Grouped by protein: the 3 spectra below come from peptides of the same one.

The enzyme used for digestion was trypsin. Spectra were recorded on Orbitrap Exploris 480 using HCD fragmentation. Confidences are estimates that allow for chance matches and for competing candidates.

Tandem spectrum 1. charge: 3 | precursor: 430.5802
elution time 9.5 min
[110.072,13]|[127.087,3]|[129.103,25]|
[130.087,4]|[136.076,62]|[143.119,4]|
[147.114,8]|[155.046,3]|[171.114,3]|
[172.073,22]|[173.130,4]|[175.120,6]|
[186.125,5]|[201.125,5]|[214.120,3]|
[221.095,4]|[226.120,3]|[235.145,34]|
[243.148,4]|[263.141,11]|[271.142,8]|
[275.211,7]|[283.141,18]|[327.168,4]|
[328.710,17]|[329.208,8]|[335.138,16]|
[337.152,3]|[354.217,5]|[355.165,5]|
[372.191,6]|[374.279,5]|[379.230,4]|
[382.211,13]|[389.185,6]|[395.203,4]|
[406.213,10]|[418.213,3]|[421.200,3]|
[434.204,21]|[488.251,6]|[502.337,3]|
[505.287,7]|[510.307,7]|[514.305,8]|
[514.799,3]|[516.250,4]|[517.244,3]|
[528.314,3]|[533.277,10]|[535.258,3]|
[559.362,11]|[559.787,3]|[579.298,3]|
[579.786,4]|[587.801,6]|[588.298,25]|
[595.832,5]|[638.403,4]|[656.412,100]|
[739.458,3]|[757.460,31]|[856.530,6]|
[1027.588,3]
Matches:
1. VYGNVTPGQVKK [99%]
Peaks accounted for: y6+ 656.412, imm. Y 136.076, a2+ 235.145, y7+ 757.460, y1-H2O+ 129.103, int. GN 172.073, b4+ 434.204, int. PGQ 283.141, y6++ 328.710, int. YGN 335.138, int. PGQV 382.211, y5+ 559.362, b2+ 263.141, a4+ 406.213, b5+ 533.277, int. GNV 271.142, y1+ 147.114, y10++ 514.305, int. PGQVK 510.307, y2+ 275.211, y8+ 856.530, int. GNVT 372.191, int. VT 201.125, y11++ 595.832, int. NV-CO 186.125, y3+ 374.279, y1-NH3+ 130.087, y7++ 379.230, b5-NH3+ 516.250, int. YG 221.095, int. VT-CO 173.130, y4+ 502.337, y10+ 1027.588, int. NV 214.120, y7-H2O+ 739.458

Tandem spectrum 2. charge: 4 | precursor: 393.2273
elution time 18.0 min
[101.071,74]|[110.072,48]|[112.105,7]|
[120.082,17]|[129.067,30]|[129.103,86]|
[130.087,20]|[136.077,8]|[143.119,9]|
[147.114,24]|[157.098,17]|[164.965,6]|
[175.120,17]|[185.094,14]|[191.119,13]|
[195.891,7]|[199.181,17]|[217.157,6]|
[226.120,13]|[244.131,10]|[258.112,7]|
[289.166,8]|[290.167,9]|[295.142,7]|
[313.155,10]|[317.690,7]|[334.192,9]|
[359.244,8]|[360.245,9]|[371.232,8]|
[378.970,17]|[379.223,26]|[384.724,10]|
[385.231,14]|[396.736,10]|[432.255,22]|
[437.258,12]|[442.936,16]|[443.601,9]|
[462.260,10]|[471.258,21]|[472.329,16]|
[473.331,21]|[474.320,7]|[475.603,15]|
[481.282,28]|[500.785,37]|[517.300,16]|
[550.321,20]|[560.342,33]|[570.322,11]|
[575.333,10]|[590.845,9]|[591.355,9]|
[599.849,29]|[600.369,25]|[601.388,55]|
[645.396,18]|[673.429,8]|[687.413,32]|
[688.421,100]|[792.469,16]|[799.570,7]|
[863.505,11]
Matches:
1. GADKVVHAFKEQLK [99%]
Peaks accounted for: y1-H2O+ 129.103, a2+ 101.071, imm. H 110.072, y8++ 500.785, b2+ 129.067, y10++ 599.849, y12+++ 481.282, y13++++ M+1 379.223, y1+ 147.114, y7++ 432.255, b5+ 471.258, y9++ 550.321, y1-NH3+ 130.087, y5+ 645.396, imm. F 120.082, y13++++ 378.970, y11+++ 442.936, y4+ 517.300, y6+ 792.469, y7+ 863.505, b6+ 570.322, int. DK 244.131, y6++ 396.736, y10-H2O++ 590.845, y8+++ 334.192, y3-NH3+ 371.232, int. EQ 258.112

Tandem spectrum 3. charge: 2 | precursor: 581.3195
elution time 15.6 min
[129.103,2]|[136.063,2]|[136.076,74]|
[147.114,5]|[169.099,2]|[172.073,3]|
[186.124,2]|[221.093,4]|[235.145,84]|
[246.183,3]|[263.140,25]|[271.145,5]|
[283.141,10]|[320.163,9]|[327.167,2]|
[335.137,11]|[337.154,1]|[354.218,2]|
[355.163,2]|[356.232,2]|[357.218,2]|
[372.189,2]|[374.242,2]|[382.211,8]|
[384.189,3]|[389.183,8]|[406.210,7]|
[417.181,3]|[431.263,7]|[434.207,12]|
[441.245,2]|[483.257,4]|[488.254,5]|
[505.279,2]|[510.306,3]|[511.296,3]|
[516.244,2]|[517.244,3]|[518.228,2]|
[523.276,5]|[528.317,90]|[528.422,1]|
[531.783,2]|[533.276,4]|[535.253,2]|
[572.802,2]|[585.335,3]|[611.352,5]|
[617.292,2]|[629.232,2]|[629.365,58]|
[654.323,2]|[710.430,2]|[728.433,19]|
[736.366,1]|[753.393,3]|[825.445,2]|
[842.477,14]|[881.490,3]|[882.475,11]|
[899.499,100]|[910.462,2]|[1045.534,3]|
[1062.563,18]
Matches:
1. VYGNVTPGQVK [99%]
Peaks accounted for: y9+ 899.499, y5+ 528.317, a2+ 235.145, imm. Y 136.076, y6+ 629.365, b2+ 263.140, y7+ 728.433, y10+ 1062.563, y8+ 842.477, b4+ 434.207, y9-NH3+ 882.475, int. YGN 335.137, int. PGQ 283.141, b3+ 320.163, int. PGQV 382.211, a4+ 406.210, y4+ 431.263, y10-NH3++ 523.276, y1+ 147.114, y6-H2O+ 611.352, int. YG 221.093, b5+ 533.276, y2+ 246.183, y10-NH3+ 1045.534, y5-NH3+ 511.296, int. TPGQ 384.189, b4-NH3+ 417.181, int. GN 172.073, y9-H2O+ 881.490, int. GNVT 372.189, y10++ 531.783, y3+ 374.242, y1-H2O+ 129.103, y8-NH3+ 825.445, a5+ 505.279, b5-NH3+ 516.244, b6-NH3+ 617.292, y7-H2O+ 710.430, parent-NH3++ 572.802, y9-H2O++ 441.245, y3-H2O+ 356.232, y3-NH3+ 357.218

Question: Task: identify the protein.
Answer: NAD(P)H-dependent oxidoreductase subunit E (C3Y92_00825, A0A4P6HX88, Solidesulfovibrio carbinolicus).

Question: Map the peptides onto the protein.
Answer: GADKVVHAFKEQLK (107-120), VYGNVTPGQVK (155-165), VYGNVTPGQVKK (155-166).

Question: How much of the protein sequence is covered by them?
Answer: Sequence coverage: 26/171 residues, 15%.